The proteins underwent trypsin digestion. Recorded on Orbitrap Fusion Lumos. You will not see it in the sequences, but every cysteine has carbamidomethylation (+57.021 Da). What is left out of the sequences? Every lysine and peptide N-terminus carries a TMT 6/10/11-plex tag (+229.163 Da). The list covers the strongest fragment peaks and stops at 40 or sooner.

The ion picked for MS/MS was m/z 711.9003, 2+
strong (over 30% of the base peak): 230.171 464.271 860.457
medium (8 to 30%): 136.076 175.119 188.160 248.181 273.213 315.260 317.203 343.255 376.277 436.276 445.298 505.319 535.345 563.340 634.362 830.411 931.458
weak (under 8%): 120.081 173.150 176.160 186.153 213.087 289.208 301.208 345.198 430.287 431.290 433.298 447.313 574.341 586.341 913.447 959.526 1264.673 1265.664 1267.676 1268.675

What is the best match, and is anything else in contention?
SFVPEEEK (prob. 99%)

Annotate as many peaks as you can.
120.08 [imm(F)], 230.17 [whole tag], 289.21 [a(1)], 317.20 [b(1)], 376.28 [y(1)], 436.28 [a(2)], 464.27 [b(2)], 505.32 [y(2)], 535.35 [a(3)], 563.34 [b(3)], 634.36 [y(3)], 860.46 [y(5)], 959.53 [y(6)]

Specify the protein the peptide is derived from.
PHD finger protein 14 (Phf14, Q9D4H9), residues 828 to 835.

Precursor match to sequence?
Using the theoretical m/z of 711.8977, one obtains an error of +3.7 ppm.